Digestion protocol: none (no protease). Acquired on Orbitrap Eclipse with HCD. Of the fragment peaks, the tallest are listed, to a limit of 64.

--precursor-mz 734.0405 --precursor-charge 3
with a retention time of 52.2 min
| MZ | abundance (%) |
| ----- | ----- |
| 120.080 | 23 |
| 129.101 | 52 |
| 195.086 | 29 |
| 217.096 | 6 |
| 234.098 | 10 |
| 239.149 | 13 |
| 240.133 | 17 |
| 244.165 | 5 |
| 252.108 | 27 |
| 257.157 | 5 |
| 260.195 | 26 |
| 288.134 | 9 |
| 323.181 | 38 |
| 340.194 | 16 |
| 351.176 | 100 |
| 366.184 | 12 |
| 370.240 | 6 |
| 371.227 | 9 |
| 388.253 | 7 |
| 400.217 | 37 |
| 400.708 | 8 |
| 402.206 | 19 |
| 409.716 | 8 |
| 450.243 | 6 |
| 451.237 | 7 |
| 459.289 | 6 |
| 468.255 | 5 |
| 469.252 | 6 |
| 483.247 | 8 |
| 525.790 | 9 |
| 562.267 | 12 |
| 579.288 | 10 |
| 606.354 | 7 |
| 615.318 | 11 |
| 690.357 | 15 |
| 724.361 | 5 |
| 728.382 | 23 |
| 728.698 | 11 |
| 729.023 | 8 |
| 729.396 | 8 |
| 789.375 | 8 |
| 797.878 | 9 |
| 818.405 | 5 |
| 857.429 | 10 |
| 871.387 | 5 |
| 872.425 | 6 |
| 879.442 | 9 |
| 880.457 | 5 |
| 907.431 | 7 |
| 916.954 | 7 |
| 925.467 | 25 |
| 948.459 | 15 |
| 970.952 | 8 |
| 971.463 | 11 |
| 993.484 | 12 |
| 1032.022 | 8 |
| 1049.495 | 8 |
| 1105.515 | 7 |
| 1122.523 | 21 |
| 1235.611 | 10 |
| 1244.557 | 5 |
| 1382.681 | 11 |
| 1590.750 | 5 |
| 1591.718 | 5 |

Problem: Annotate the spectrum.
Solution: {"y2": 260.20, "y3": 388.25, "y4": 459.29, "y5": 606.35, "y8": 879.44, "y9": 993.48, "y10": 1122.52, "y11": 1235.61, "y12": 1382.68, "y17^2": 925.47, "y20^2": 1032.02, "b2": 195.09, "b3": 252.11, "b4": 351.18, "b7": 562.27, "b8": 690.36, "b9": 818.41, "b9^2": 409.72, "b10^2": 483.25, "b16^2": 797.88, "b19^2": 970.95, "y3-H2O": 370.24, "y3-NH3": 371.23, "y10-NH3": 1105.52, "y17-NH3^2": 916.95, "b3-H2O": 234.10, "b9-H2O^2": 400.71, "b10-NH3": 948.46, "b15-H2O^2": 724.36, "b16-NH3^2": 789.38, "a4": 323.18, "KQ internal": 257.16, "PGGK internal": 340.19, "PGGKQ internal": 468.26, "PGGKQF internal": 615.32, "imm. F": 120.08}

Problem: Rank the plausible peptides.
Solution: {"HGGVPGGKQFIENGSEFAQKL": 0.99}

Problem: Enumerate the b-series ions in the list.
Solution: b2, b3, b4, b7, b8, b9, b10, b16 and b19.

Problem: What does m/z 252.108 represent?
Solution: The identity of the m/z 252.108 peak is b3: the first 3 residues (HGG), charge 1+.

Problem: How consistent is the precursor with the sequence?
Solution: Expected m/z 734.0430; deviation -3.4 ppm.

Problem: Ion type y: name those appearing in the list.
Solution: y2, y3, y4, y5, y8, y9, y10, y11, y12, y17 and y20.